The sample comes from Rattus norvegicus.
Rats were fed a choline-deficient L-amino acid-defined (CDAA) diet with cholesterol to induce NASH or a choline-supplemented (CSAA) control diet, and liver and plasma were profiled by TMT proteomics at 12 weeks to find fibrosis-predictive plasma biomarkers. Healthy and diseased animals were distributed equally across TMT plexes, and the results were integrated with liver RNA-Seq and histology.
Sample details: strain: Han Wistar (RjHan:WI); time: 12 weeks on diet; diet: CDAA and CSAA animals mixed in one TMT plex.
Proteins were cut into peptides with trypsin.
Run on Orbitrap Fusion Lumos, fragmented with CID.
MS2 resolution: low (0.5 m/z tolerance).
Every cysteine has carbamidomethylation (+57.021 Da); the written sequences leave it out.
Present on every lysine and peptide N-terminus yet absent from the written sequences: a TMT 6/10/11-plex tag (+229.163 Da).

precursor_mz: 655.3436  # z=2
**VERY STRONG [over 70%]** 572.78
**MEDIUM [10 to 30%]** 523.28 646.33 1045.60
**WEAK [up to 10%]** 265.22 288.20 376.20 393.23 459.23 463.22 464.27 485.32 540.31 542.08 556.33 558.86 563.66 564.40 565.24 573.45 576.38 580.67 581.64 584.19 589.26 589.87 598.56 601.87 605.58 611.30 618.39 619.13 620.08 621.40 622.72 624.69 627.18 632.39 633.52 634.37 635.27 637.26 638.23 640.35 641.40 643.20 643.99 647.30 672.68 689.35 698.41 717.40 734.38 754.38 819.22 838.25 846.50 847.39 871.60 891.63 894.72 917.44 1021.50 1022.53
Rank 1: SLEGTEAQVF (confidence 85%)
Elemental formula: C55[13C]4H93N12[15N]O20; Theoretical neutral mass: 1308.6764 Da; Bond coverage: 3 of 9; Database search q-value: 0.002; Protein match: Protein flightless-1 homolog (Flii, Q5RKI5); Location: 822-831; Specificity: one end was not made by the enzyme; Order not fixed by the main ion series: S1-E6, V9-F10
Fragment assignments:
ion	m/z
y2	265.22
b6	846.50
b7	917.44
b8	1045.60
y3-NH3	376.20
prec-H2O^2	646.33
b6 iso1	847.39